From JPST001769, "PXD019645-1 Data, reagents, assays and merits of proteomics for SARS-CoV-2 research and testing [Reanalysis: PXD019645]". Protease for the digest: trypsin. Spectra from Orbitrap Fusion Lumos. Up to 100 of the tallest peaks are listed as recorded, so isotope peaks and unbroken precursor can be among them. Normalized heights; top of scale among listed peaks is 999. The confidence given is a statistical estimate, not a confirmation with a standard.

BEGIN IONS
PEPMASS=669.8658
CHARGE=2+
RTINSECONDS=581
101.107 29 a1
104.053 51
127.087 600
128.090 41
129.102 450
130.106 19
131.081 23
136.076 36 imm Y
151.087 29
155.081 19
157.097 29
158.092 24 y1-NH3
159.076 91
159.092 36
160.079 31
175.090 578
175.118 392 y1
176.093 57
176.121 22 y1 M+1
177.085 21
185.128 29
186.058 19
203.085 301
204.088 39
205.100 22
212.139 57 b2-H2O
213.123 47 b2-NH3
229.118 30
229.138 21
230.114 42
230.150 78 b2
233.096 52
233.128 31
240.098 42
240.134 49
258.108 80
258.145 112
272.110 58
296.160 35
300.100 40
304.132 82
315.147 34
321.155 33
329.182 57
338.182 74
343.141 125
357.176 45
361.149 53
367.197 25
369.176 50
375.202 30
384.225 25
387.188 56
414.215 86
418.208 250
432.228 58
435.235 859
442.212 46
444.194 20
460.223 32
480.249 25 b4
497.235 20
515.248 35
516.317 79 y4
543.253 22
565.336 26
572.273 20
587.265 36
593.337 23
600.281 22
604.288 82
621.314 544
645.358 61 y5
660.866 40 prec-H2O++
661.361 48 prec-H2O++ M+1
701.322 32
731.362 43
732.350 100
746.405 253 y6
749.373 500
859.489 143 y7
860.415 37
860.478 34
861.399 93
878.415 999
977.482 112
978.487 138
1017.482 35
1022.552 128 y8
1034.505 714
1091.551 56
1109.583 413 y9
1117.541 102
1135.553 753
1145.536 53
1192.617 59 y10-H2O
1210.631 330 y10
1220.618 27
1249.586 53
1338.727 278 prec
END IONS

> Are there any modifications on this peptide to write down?
None.

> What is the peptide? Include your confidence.
KTSYLTELIDR
Match confidence: 99%

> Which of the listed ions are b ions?
b2 and b4.

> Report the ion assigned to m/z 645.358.
The annotation at m/z 645.358 is y5, which stands for the last 5 residues (ELIDR), charge 1+.

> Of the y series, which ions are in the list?
y1, y4, y5, y6, y7, y8, y9 and y10.